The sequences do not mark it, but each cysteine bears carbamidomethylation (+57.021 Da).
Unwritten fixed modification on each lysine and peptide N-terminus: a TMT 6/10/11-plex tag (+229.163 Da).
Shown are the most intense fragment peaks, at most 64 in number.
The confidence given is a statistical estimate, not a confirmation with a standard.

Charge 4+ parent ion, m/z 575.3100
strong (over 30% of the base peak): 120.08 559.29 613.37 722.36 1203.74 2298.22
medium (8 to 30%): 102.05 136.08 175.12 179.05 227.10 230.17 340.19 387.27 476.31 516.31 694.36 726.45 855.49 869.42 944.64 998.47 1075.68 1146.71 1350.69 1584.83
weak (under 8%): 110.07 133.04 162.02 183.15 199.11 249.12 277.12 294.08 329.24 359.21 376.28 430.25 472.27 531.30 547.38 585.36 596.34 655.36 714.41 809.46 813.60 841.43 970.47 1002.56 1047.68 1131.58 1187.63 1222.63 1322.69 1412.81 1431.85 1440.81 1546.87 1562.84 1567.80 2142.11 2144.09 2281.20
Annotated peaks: {"y1 +R": 175.12, "y12": 1584.83, "b2 +QN": 472.27, "b3 +L": 585.36, "b4 +E": 714.41, "b8": 1222.63, "b9 +Q": 1350.69, "y5-17": 655.36, "y12-17": 1567.80, "a9": 1322.69, "precursor": 2298.22, "imm E": 102.05, "imm F": 120.08, "imm Y": 136.08, "intact tag": 230.17}
Proposed peptide: QNLEPLFEQYINNLRR plus a sodium ion in place of a proton (+21.982 Da), site not determined
Match confidence: 40%
Next best: none

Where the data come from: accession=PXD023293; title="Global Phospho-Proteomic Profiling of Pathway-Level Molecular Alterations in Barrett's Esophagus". organism=Homo sapiens. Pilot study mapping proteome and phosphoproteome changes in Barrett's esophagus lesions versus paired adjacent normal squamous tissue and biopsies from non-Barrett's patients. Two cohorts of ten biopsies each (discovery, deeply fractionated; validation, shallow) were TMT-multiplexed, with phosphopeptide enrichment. Conditions of this sample: material: esophageal biopsy; multiplexed: Barrett's esophagus, paired adjacent normal and non-Barrett's control biopsies. The digestion used trypsin. These spectra were measured on Q Exactive HF-X. The software merged each recognised isotope cluster into one peak at charge 1.